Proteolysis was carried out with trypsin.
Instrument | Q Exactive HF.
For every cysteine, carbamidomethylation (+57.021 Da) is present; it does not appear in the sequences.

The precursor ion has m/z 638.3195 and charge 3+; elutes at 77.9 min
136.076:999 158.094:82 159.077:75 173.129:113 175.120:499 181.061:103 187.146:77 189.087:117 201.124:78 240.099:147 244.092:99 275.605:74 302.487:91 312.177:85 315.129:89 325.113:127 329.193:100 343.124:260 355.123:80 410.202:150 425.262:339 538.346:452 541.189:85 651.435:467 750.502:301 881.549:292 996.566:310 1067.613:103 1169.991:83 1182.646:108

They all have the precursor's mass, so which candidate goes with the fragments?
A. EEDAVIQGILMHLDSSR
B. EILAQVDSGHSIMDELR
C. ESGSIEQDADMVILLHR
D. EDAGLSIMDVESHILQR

C: ESGSIEQDADMVILLHR.

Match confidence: confident, 99%
Fragment assignments: 175.120 y1, 312.177 y2, 425.262 y3, 538.346 y4, 651.435 y5, 750.502 y6, 881.549 y7, 996.566 y8, 1067.613 y9, 1182.646 y10, 158.094 y1-NH3, 343.124 b4-H2O, 189.087 a2, 173.129 int SI-CO, 201.124 int SI, 244.092 int QD, 315.129 int QDA